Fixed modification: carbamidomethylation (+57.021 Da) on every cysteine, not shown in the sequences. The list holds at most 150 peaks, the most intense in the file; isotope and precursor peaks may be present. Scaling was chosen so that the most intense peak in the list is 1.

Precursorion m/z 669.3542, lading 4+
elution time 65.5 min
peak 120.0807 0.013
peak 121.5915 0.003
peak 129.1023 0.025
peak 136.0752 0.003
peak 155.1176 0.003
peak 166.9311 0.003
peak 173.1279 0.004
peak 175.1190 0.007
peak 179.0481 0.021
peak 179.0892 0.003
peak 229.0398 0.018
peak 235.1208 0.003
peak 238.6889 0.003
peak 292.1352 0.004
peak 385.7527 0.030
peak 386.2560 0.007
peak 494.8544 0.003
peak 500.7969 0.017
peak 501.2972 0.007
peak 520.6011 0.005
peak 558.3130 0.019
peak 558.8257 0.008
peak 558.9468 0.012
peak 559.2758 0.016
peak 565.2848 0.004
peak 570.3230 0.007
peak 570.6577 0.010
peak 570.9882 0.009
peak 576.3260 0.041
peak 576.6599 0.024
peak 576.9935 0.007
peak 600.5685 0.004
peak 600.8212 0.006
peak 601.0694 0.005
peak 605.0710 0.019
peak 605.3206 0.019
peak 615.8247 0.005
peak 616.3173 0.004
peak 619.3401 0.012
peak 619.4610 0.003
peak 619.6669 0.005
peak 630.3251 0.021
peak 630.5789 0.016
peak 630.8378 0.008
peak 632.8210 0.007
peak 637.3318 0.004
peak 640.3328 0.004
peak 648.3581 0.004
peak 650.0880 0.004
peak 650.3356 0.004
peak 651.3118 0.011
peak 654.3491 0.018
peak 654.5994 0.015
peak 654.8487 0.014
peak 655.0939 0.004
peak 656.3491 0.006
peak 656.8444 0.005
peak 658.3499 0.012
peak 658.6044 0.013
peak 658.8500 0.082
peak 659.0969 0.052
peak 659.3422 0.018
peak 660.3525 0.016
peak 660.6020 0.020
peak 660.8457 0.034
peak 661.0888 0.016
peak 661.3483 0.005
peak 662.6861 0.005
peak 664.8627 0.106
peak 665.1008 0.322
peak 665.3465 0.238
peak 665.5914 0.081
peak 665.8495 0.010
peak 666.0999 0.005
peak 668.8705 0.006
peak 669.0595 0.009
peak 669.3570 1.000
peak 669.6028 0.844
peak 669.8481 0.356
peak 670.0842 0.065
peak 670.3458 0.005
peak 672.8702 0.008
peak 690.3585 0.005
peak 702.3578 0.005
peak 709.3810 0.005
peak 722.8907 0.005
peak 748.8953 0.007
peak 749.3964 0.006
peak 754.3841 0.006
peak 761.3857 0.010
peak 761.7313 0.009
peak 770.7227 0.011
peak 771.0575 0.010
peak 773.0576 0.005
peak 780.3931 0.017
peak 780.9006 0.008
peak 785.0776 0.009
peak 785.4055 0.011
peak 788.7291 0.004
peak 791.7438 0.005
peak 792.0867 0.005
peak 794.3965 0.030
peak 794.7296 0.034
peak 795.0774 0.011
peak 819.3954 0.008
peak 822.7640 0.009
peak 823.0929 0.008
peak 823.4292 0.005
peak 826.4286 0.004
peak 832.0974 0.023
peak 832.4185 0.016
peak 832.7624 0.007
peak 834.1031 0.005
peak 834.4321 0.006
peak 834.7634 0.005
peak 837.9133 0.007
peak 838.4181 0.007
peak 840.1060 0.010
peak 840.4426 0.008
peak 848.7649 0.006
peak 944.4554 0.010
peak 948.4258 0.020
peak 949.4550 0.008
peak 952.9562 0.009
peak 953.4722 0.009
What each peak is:
175.1190 → y1
385.7527 → y7++
500.7969 → y9++
558.3130 → y10++
615.8247 → y11++
576.3260 → y15+++
619.3401 → y16+++
754.3841 → y19+++
605.0710 → y20++++
637.3318 → y21++++
690.3585 → b5
819.3954 → b6
948.4258 → b7
722.8907 → b11++
780.3931 → b12++
520.6011 → b12+++
837.9133 → b13++
558.9468 → b13+++
952.9562 → b15++
834.1031 → b21+++
944.4554 → b15-NH3++
664.8627 → precursor-H2O++++
665.1008 → precursor-NH3++++
669.3570 → precursor++++
120.0807 → Imm-F
386.2560 → y7++ 13C
501.2972 → y9++ 13C
576.6599 → y15+++ 13C
576.9935 → y15+++ 13C2
605.3206 → y20++++ 13C
665.3465 → precursor-NH3++++ 13C
665.5914 → precursor-NH3++++ 13C2
669.6028 → precursor++++ 13C
669.8481 → precursor++++ 13C2
780.9006 → b12++ 13C
834.4321 → b21+++ 13C
834.7634 → b21+++ 13C2
838.4181 → b13++ 13C
Sequence: KERFEEEARLRDDTEAAIRALR
Match confidence: 0.90
Mass error: -2.6 ppm; Bonds covered: 11 of 21; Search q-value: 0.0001; Protein's organism: Homo sapiens; Measured neutral mass: 2673.388 Da; Residues whose order the peaks leave open: F4-E5, A8-R11, T14-E15, A16-L21

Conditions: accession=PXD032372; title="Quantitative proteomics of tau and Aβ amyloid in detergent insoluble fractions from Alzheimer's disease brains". organism=Homo sapiens. The sample: material: frontal cortex; clinical group: Alzheimer's disease. Cleaved with Lys-N. Instrument: Orbitrap Eclipse, HCD.